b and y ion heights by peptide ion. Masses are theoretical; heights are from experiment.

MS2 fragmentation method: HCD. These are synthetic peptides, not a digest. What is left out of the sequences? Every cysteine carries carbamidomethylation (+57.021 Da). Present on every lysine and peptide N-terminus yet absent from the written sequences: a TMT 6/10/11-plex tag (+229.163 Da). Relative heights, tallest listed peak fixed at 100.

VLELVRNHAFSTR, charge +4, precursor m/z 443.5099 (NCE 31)
  (175.119,14%) [y1]
  (255.637,4%) [y4^2]
  (276.167,5%) [y2]
  (291.156,1%) [y5^2]
  (329.239,15%) [b1]
  (359.685,1%) [y6^2]
  (363.199,60%) [y3]
  (397.578,25%) [b8^3]
  (400.891,4%) [y10^3]
  (421.257,10%) [b9^3]
  (442.323,17%) [b2]
  (470.313,13%) [b6^2]
  (494.757,5%) [y8^2]
  (510.267,98%) [y4]
  (527.335,74%) [b7^2]
  (544.291,15%) [y9^2]
  (571.365,25%) [b3]
  (581.304,26%) [y5]
  (595.864,100%) [b8^2]
  (600.833,16%) [y10^2]
  (631.383,14%) [b9^2]
  (665.355,7%) [y11^2]
  (684.449,6%) [b4]
  (718.363,2%) [y6]
  (721.897,6%) [y12^2]
  (783.518,1%) [b5]
  (832.406,1%) [y7]
  (1053.662,1%) [b7]

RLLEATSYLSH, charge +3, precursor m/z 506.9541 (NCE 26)
  (156.077,62%) [y1]
  (243.109,27%) [y2]
  (356.193,2%) [y3]
  (371.245,4%) [b4^2]
  (406.763,1%) [b5^2]
  (457.287,3%) [b6^2]
  (500.803,20%) [b7^2]
  (519.256,1%) [y4]
  (582.335,62%) [b8^2]
  (606.288,2%) [y5]
  (638.877,77%) [b9^2]
  (682.393,100%) [b10^2]
  (707.336,2%) [y6]
  (778.373,3%) [y7]
  (907.416,1%) [y8]
  (1000.599,7%) [b7]
  (1163.662,14%) [b8]

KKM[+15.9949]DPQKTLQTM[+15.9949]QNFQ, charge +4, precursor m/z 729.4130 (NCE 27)
  (147.076,83%) [y1]
  (294.145,61%) [y2]
  (364.579,1%) [b3^3]
  (402.921,100%) [b4^3]
  (408.188,8%) [y3]
  (536.246,4%) [y4]
  (546.364,1%) [b3^2]
  (597.044,11%) [b7^3]
  (603.878,69%) [b4^2]
  (630.727,8%) [b8^3]
  (668.421,29%) [b9^3]
  (683.282,3%) [y5]
  (711.107,48%) [b10^3]
  (744.790,24%) [b11^3]
  (784.329,3%) [y6]
  (793.802,28%) [b12^3]
  (836.488,29%) [b13^3]
  (874.502,88%) [b14^3]
  (923.525,39%) [b15^3]
  (1708.889,1%) [y12]

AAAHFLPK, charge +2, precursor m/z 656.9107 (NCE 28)
  (301.207,11%) [b1]
  (372.244,20%) [b2]
  (376.276,8%) [y1]
  (420.750,2%) [b6^2]
  (435.774,3%) [y5^2]
  (443.282,37%) [b3]
  (473.328,100%) [y2]
  (506.811,3%) [y7^2]
  (580.340,35%) [b4]
  (586.413,27%) [y3]
  (727.409,36%) [b5]
  (733.481,28%) [y4]
  (840.493,52%) [b6]
  (870.540,19%) [y5]
  (941.577,11%) [y6]
  (1012.614,7%) [y7]

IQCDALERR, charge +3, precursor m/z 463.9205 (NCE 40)
  (166.114,53%) [y2^2]
  (175.119,100%) [y1]
  (230.635,4%) [y3^2]
  (287.177,9%) [y4^2]
  (322.696,93%) [y5^2]
  (331.220,11%) [y2]
  (343.254,69%) [b1]
  (380.209,4%) [y6^2]
  (471.313,67%) [b2]
  (524.254,9%) [y8^2]
  (573.347,4%) [y4]
  (608.321,4%) [b8^2]
  (631.344,10%) [b3]
  (644.384,8%) [y5]
  (746.370,63%) [b4]
  (759.411,2%) [y6]
  (817.408,14%) [b5]
  (919.441,2%) [y7]
  (930.492,3%) [b6]
  (1047.500,1%) [y8]
  (1059.534,3%) [b7]

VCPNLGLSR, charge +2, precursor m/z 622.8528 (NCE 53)
  (175.119,93%) [y1]
  (262.151,19%) [y2]
  (329.239,100%) [b1]
  (375.235,5%) [y3]
  (432.257,13%) [y4]
  (489.269,89%) [b2]
  (545.341,7%) [y5]
  (586.322,2%) [b3]
  (659.383,3%) [y6]
  (700.365,31%) [b4]
  (756.436,6%) [y7]
  (813.449,3%) [b5]
  (870.471,3%) [b6]
  (916.467,2%) [y8]

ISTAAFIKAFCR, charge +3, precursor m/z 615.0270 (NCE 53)
  (175.119,99%) [y1]
  (335.150,25%) [y2]
  (343.254,87%) [b1]
  (430.286,53%) [b2]
  (482.218,12%) [y3]
  (531.334,73%) [b3]
  (553.255,20%) [y4]
  (602.371,100%) [b4]
  (645.913,3%) [b8^2]
  (673.408,86%) [b5]
  (820.477,27%) [b6]
  (910.513,5%) [y5]
  (933.561,4%) [b7]
  (1023.597,4%) [y6]

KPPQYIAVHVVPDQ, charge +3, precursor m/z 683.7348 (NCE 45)
  (147.076,28%) [y1]
  (262.103,41%) [y2]
  (294.218,5%) [b1^2]
  (342.744,3%) [b2^2]
  (359.156,29%) [y3]
  (455.300,55%) [b4^2]
  (536.831,98%) [b5^2]
  (587.428,39%) [b1]
  (593.373,78%) [b6^2]
  (628.892,100%) [b7^2]
  (678.426,12%) [b8^2]
  (684.481,1%) [b2]
  (909.592,3%) [b4]
  (1072.656,3%) [b5]
  (1185.740,3%) [b6]
  (1256.777,4%) [b7]
  (1355.845,2%) [b8]

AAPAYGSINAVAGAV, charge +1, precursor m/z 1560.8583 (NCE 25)
  (372.244,32%) [b2]
  (540.334,15%) [b4]
  (703.398,23%) [b5]
  (847.451,16%) [b7]
  (960.535,38%) [b8]
  (1074.578,27%) [b9]
  (1145.615,54%) [b10]
  (1189.621,41%) [y13]
  (1244.684,100%) [b11]
  (1260.658,22%) [y14]
  (1315.721,67%) [b12]
  (1372.742,21%) [b13]
  (1443.779,47%) [b14]

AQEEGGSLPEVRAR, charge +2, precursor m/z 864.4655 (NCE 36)
  (175.119,62%) [y1]
  (246.156,28%) [y2]
  (301.207,100%) [b1]
  (402.257,8%) [y3]
  (420.756,3%) [y7^2]
  (429.266,54%) [b2]
  (501.326,75%) [y4]
  (521.294,8%) [y10^2]
  (558.308,72%) [b3]
  (585.815,7%) [y11^2]
  (687.351,80%) [b4]
  (714.365,13%) [y13^2]
  (727.421,34%) [y6]
  (741.891,51%) [b12^2]
  (744.373,20%) [b5]
  (777.410,38%) [b13^2]
  (801.394,23%) [b6]
  (840.505,15%) [y7]
  (888.426,62%) [b7]
  (927.537,10%) [y8]
  (1001.510,85%) [b8]
  (1041.580,61%) [y10]
  (1098.563,5%) [b9]
  (1170.623,36%) [y11]
  (1227.605,71%) [b10]
  (1299.665,15%) [y12]
  (1326.674,15%) [b11]
  (1427.724,15%) [y13]
  (1482.775,10%) [b12]
  (1553.812,36%) [b13]

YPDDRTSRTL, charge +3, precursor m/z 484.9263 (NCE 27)
  (367.219,8%) [y6^2]
  (393.234,3%) [b1]
  (424.733,100%) [y7^2]
  (577.330,1%) [y5]
  (605.313,40%) [b3]
  (720.340,2%) [b4]

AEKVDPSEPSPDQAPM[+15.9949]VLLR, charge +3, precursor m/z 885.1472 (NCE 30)
  (175.119,1%) [y1]
  (394.258,1%) [b3^2]
  (443.792,1%) [b4^2]
  (501.305,100%) [b5^2]
  (578.313,3%) [y10^2]
  (593.348,2%) [b7^2]
  (657.869,16%) [b8^2]
  (670.356,3%) [y12^2]
  (706.395,2%) [b9^2]
  (744.444,3%) [y6]
  (749.911,5%) [b10^2]
  (815.481,1%) [y7]
  (855.951,4%) [b12^2]
  (919.980,2%) [b13^2]
  (943.539,3%) [y8]
  (955.499,4%) [b14^2]
  (1001.603,5%) [b5]
  (1155.619,3%) [y10]
  (1242.651,1%) [y11]
  (1314.731,5%) [b8]
  (1339.704,6%) [y12]
  (1652.831,9%) [y15]